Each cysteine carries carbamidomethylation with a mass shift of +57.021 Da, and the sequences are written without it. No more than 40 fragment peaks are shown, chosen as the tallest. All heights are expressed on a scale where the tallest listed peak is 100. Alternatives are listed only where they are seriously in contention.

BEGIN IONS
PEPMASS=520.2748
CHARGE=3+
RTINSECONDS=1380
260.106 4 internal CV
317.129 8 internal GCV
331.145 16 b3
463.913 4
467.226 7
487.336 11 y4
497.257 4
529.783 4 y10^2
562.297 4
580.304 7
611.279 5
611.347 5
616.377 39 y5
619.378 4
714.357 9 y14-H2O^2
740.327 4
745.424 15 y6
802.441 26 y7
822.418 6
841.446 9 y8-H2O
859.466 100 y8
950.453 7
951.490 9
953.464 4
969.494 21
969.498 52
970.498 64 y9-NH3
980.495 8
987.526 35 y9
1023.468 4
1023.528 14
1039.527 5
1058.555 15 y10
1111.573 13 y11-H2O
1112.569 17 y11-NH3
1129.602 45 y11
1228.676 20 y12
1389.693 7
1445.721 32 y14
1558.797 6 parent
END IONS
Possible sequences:
  LGCVAAQGGEEAIKR (firm, 99%)
PTMs: only the fixed ones; Molecular formula: C64H111N21O22S; Calculated mass: 1557.7933 Da; Matched intensity: 72%; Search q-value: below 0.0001

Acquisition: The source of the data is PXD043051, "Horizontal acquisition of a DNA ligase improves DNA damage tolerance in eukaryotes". Sample source (organism): Adineta vaga. The sample: material: whole animal soluble protein extract. Digestion: trypsin. Instrument: timsTOF Pro.